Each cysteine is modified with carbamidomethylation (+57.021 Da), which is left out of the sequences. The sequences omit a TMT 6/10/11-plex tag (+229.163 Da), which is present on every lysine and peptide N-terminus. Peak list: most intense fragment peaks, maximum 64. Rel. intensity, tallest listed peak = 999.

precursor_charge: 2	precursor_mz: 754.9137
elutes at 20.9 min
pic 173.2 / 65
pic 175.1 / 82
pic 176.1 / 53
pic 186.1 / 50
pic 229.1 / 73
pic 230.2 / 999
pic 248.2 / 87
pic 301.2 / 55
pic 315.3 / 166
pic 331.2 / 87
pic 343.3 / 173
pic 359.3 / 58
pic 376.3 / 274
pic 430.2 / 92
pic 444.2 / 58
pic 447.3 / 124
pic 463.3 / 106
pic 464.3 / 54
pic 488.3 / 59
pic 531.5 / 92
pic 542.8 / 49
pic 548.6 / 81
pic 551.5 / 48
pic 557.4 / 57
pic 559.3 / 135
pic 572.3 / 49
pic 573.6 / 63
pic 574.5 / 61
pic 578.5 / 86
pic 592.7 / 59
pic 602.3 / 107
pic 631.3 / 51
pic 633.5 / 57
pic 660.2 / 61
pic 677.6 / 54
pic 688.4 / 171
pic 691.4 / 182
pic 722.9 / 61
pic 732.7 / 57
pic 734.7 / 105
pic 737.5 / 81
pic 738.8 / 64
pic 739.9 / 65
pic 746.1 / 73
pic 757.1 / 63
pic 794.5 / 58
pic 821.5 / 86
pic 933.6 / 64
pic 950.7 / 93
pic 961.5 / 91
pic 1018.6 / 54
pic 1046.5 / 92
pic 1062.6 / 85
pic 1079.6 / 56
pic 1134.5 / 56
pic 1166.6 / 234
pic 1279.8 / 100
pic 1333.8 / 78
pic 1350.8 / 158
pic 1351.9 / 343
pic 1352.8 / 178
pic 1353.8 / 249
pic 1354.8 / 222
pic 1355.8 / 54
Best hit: ISEESGETAK (prob. 0.99)
PTMs: only the fixed ones | Calculated monoisotopic mass: 1507.8135 Da | Precursor error: -0.5 ppm | Intensity explained: 30% | Bond coverage: 9 of 9 | From protein: Calcineurin-binding protein cabin-1 (CABIN1, Q9Y6J0) | Location: 382-391 | Taxon: Homo sapiens | Residues the ladder does not order: none
Assignments: {"y(1)": 376.3, "y(2)": 447.3, "y(3)": 548.6, "y(4)": 677.6, "y(5)": 734.7, "y(6)": 821.5, "y(7)": 950.7, "y(8)": 1079.6, "y(9)": 1166.6, "b(1)": 343.3, "b(2)": 430.2, "b(3)": 559.3, "b(4)": 688.4, "b(7)": 961.5, "b(8)": 1062.6, "y(1)-NH3": 359.3, "a(1)": 315.3, "precursor-H2O(2+)": 746.1}

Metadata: This one is from Homo sapiens. Proteins were proteolysed with trypsin. Which instrument and fragmentation? Orbitrap Fusion and HCD. Low-resolution MS/MS; allow 0.5 m/z on fragment masses.